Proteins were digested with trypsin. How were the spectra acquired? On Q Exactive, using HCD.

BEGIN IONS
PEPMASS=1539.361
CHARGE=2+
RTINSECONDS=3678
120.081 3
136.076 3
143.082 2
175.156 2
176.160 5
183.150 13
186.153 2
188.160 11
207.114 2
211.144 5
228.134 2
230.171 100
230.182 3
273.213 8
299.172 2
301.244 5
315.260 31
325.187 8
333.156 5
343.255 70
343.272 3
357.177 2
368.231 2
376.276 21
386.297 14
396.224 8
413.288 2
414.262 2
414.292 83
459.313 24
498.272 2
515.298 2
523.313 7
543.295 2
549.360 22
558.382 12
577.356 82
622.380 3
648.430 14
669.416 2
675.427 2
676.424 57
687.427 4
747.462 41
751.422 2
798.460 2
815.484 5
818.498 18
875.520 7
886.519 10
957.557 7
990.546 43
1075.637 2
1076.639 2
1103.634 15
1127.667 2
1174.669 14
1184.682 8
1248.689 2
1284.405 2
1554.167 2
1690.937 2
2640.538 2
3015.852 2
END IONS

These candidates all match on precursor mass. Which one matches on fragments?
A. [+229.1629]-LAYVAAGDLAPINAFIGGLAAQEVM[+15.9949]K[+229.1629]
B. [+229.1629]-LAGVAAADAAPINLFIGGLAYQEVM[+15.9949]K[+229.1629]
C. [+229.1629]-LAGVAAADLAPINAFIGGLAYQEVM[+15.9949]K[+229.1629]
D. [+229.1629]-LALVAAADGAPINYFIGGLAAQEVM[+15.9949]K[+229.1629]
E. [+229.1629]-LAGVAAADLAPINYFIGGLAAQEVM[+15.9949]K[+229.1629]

A. The b and y ion matches total 15 for A, 6 for B, 6 for C, 7 for D and 7 for E.

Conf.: very high, 99%
Ion assignments: 230.171 is tag ion, 414.292 is b2+, 577.356 is b3+, 343.255 is b1+, 676.424 is b4+, 990.546 is b8+, 747.462 is b5+, 315.260 is a1+, 459.313 is y2-CH4SO+, 549.360 is a3+, 376.276 is y1+, 818.498 is b6+, 1103.634 is b9+, 1174.669 is b10+, 386.297 is a2+, 648.430 is a4+, 183.150 is PI-CO internal, 558.382 is y3-CH4SO+, 886.519 is y6-CH4SO+, 325.187 is PIN internal, 396.224 is APIN internal, 1184.682 is y10-CH4SO+, 523.313 is y2+, 957.557 is y7-CH4SO+, 875.520 is b7+, 815.484 is y5-CH4SO+, 333.156 is NAF internal, 211.144 is PI internal, 687.427 is y4-CH4SO+, 622.380 is y3+, 136.076 is imm(Y), 120.081 is imm(F), 1127.667 is y9-CH4SO+, 543.295 is PINAF internal, 299.172 is INA internal, 143.082 is AA internal, 228.134 is IN internal, 1076.639 is a9+ M+1, 751.422 is y4+, 1248.689 is y10+, 1075.637 is a9+, 357.177 is QEV internal